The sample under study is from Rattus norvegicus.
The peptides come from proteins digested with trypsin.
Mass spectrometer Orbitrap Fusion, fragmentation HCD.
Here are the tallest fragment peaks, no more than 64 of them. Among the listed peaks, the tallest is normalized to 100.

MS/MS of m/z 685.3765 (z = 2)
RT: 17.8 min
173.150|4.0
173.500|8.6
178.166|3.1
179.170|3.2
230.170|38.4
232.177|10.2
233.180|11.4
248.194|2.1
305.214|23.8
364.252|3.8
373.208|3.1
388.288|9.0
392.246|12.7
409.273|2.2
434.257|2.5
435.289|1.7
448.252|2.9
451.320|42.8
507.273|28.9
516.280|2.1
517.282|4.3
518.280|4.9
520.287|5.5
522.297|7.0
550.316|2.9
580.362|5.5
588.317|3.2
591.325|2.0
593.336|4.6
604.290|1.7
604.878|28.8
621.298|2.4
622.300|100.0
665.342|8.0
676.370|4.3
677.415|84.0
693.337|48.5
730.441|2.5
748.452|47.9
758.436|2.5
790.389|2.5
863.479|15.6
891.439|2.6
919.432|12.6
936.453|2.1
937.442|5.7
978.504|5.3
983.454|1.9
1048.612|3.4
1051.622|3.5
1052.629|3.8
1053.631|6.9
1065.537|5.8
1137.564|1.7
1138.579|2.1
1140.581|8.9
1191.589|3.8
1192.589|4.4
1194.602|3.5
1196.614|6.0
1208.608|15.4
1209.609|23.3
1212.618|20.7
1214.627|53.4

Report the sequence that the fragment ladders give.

Converting the precursor at m/z 685.3765 (2+) to neutral mass gives 1368.738 Da.

Start at 19.018 (water plus a proton) and follow the y series from the C-terminus:
y1 451.320: +432.302 = K(+304.21)
y2 580.362: +129.042 = E
y3 677.415: +97.053 = P
y4 748.452: +71.037 = A
y5 863.479: +115.027 = D
y6 978.504: +115.025 = D
What is left from the last y ion to MH+: 391.24 = S with the terminal +304.21

b ions, from the N-terminus, starting at a proton (1.007):
b1 392.246: +391.239 = S with the terminal +304.21
b2 507.273: +115.027 = D
b3 622.300: +115.027 = D
b4 693.337: +71.037 = A
b5 790.389: +97.052 = P
b6 919.432: +129.043 = E
The gap from the last b ion to the whole peptide (MH+, less water) is 432.30, which corresponds to K(+304.21)

Record: peptide [+304.2071]-SDDAPEK[+304.2071], matched; mass 1368.738 Da, calculated.

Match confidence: confident
Fragment annotation: 305.214: tag ion, 364.252: a1, 392.246: b1, 451.320: y1, 507.273: b2, 580.362: y2, 604.290: b3-H2O, 622.300: b3, 665.342: a4, 676.370: precursor-H2O²⁺, 677.415: y3, 693.337: b4, 730.441: y4-H2O, 748.452: y4, 790.389: b5, 863.479: y5, 891.439: a6, 919.432: b6, 978.504: y6